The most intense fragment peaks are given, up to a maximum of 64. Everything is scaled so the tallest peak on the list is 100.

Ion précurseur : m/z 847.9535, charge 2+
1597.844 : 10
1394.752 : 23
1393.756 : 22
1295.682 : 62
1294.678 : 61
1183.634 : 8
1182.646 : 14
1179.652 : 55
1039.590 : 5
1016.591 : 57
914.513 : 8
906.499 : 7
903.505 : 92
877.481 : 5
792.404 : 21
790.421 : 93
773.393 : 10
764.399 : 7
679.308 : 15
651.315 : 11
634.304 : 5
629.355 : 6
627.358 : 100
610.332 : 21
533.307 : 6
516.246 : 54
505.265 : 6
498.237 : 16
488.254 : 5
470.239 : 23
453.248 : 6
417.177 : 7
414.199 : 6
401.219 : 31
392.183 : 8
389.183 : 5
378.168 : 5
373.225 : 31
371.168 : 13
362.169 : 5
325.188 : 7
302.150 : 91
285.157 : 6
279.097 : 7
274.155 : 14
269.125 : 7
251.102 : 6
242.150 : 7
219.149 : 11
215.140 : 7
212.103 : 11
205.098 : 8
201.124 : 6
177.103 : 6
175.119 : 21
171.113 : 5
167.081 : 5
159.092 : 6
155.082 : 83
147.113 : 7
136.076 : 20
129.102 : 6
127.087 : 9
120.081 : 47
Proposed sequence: PGFVDYLLYPNIQR
Estimated probability: 0.98
Molecular formula: C81H119N19O21 | Monoisotopic mass: 1693.8828 Da | Share of listed intensity explained: 84% | Measured neutral mass: 1693.892 Da | Residues whose order the peaks leave open: P10-Q13
Peak annotations:
120.081 immonium F
127.087 a2
136.076 immonium Y
155.082 b2
175.119 y1
177.103 int(GF-CO)
205.098 int(GF)
212.103 int(PN)
242.150 int(IQ)
251.102 int(DY-CO)
274.155 a3
279.097 int(DY)
302.150 b3
325.188 int(PNI)
362.169 int(FVD)
373.225 a4
378.168 int(VDY)
392.183 int(DYL)
401.219 b4
453.248 int(PNIQ)
488.254 a5
498.237 b5-H2O
505.265 int(DYLL)
516.246 b5
610.332 y5-NH3
627.358 y5
651.315 a6
679.308 b6
773.393 y6-NH3
790.421 y6
903.505 y7
1016.591 y8
1179.652 y9
1294.678 y10
1295.682 y10 isotope
1393.756 y11
1394.752 y11 isotope
1597.844 y13

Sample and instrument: The enzyme used for digestion was trypsin. Precursors were fragmented using HCD.